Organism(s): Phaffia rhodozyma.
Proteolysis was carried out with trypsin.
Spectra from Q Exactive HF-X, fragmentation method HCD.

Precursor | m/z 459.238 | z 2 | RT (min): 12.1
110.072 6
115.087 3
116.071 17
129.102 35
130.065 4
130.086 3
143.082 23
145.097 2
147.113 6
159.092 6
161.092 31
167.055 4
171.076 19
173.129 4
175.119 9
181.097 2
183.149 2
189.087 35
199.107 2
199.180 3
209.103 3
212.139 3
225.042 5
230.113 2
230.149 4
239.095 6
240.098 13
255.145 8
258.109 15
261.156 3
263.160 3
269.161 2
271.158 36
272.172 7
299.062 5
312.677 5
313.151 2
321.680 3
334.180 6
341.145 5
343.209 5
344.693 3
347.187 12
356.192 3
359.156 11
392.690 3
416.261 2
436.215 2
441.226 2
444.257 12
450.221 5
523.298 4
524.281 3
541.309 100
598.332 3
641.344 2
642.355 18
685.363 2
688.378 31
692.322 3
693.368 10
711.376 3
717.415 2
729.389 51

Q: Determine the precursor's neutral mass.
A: 916.461 Da, i.e. (m/z − 1.00728) × 2.

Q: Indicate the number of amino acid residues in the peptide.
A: Residues: 9.

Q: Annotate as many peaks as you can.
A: 175.119 = y1 +R; 272.172 = y2 +P; 343.209 = y3 +A; 444.257 = y4 +T; 541.309 = y5 +P; 271.158 = y5++; 642.355 = y6 +T; 321.680 = y6++; 729.389 = y7 +S; 189.087 = b2 +ST; 255.145 = y2-NH3; 523.298 = y5-H2O; 524.281 = y5-NH3; 312.677 = y6-H2O++; 711.376 = y7-H2O; 356.192 = y7-H2O++; 171.076 = b2-H2O; 258.109 = b3-H2O; 359.156 = b4-H2O; 161.092 = a2; 181.097 = internal-TP-H2O; 199.107 = internal-TP

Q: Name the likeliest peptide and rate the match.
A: STSTPTAPR
Posterior probability: 0.99
Alternative assignments: none

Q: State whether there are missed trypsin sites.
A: No, none.